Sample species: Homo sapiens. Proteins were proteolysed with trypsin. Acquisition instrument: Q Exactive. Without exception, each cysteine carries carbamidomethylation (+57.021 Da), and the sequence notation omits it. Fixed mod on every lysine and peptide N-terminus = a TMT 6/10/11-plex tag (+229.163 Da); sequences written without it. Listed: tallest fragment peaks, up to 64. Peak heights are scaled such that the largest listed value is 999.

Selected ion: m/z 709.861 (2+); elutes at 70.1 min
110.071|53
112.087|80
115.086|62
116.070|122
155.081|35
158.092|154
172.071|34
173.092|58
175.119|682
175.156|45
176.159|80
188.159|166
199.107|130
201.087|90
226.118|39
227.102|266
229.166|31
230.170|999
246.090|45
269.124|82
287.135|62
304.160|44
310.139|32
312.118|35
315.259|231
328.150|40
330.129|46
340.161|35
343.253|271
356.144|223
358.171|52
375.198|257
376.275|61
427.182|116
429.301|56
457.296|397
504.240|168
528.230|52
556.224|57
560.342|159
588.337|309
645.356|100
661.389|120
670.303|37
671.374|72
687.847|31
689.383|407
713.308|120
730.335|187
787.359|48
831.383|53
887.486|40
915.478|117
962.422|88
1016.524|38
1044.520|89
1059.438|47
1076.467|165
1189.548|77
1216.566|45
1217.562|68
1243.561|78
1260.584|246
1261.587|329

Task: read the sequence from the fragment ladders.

The precursor at m/z 709.861 with charge 2+ has a neutral mass of 1417.707 Da.

y fragments, read from the C-terminus, starting with one water and one proton (19.018):
y1 175.119: +156.101 = R
y2 304.160: +129.041 = E
y3 375.198: +71.038 = A
y4 504.240: +129.042 = E
y6 730.335: +226.095 = possibly E + P
y7 831.383: +101.048 = T
y8 962.422: +131.039 = M
y9 1076.467: +114.045 = N
The last y ion falls 342.25 short of MH+, which corresponds to L/I with the terminal +229.16

b series read N-terminus first; origin at a proton (1.007):
b1 343.253: +342.246 = L/I with the terminal +229.16
b2 457.296: +114.043 = N
b3 588.337: +131.041 = M
b4 689.383: +101.046 = T
b6 915.478: +226.095 = possibly E + P
b7 1044.520: +129.042 = E
Spacing between the final b ion and MH+ minus water: 356.18 = a stretch of undetermined residues

Sequence with mass gaps: LNMT(226.095 Da)EAER. Mass does not tell L from I, so L stands for either.

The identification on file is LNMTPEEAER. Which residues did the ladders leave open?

226.095: PE, 226.095 by calculation
The whole peptide comes to 1417.707 Da, against 1417.707 measured.

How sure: confident
Fragment ions: {"175.119": "y1", "304.160": "y2", "375.198": "y3", "504.240": "y4", "730.335": "y6", "831.383": "y7", "962.422": "y8", "1076.467": "y9", "343.253": "b1", "457.296": "b2", "588.337": "b3", "689.383": "b4", "915.478": "b6", "1044.520": "b7", "158.092": "y1-NH3", "287.135": "y2-NH3", "358.171": "y3-NH3", "713.308": "y6-NH3", "1059.438": "y9-NH3", "671.374": "b4-H2O", "315.259": "a1", "429.301": "a2", "560.342": "a3", "661.389": "a4", "887.486": "a6", "1016.524": "a7", "173.092": "int EA-CO", "199.107": "int TP", "201.087": "int EA", "227.102": "int PE", "246.090": "int NM", "310.139": "int TPE-H2O", "312.118": "int EEA-H2O", "328.150": "int TPE", "330.129": "int EEA", "356.144": "int PEE", "427.182": "int PEEA", "556.224": "int PEEAE", "112.087": "Imm-R-NH3", "230.170": "intact tag"}